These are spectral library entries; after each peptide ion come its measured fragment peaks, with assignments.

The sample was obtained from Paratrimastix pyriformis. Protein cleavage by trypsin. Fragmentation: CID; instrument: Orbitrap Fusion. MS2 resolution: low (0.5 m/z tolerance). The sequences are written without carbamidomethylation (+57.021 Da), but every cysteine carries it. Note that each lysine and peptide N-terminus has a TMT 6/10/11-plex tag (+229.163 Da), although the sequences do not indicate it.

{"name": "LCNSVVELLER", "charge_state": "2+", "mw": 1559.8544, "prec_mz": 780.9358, "ms2": [[230.20,9],[343.37,16,"b1"],[393.26,17],[494.29,31],[530.33,26,"y4"],[563.37,8],[566.30,8],[579.32,12],[589.33,13,"a3"],[607.34,39],[617.28,7,"b3"],[704.37,9,"b4"],[744.56,9],[758.64,24,"y6"],[759.93,11],[772.14,75,"parent-H2O(2+)"],[803.44,19,"b5"],[817.51,9],[857.52,9,"y7"],[902.49,17,"b6"],[944.57,7,"y8"],[954.65,100],[955.77,8],[1010.58,8],[1018.59,9],[1031.69,55,"b7"],[1058.72,11,"y9"],[1067.87,23],[1144.66,12,"b8"],[1168.83,40],[1202.78,10],[1218.82,33,"y10"],[1257.79,9,"b9"],[1331.92,21],[1386.92,31,"b10"],[1402.89,23],[1403.86,23],[1404.90,13],[1405.86,23],[1406.94,21]]}
Probability: 0.99

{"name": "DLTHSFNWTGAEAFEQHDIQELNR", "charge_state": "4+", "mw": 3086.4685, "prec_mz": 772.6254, "ms2": [[348.83,12,"b4(2+)"],[383.23,21],[392.37,24,"b5(2+)"],[456.80,15],[508.93,9],[513.00,16,"y8(2+)"],[513.97,11],[523.05,53,"b7(2+)"],[559.27,14,"b3"],[567.89,9],[593.58,11],[601.95,19],[615.98,39,"b8(2+)"],[657.62,32],[659.33,15,"y5"],[666.64,9],[696.19,17],[714.86,11,"y11(2+)"],[730.41,9,"b11(2+)"],[734.59,9,"b17(3+)"],[736.14,11],[750.95,15],[764.07,58],[830.48,13,"b13(2+)"],[850.40,9,"y14(2+)"],[878.78,32,"y15(2+)"],[879.44,45],[887.44,21,"y7"],[888.59,10,"y7 M+1"],[896.32,10,"b21(3+)"],[929.88,100,"y16(2+)"],[968.60,9,"b15(2+)"],[1022.35,16,"y17(2+)"],[1023.19,32],[1024.44,18,"y8"],[1071.62,9],[1079.82,44,"y18(2+)"],[1080.81,14],[1153.52,36,"y19(2+)"],[1197.14,16]]}
Probability: 0.99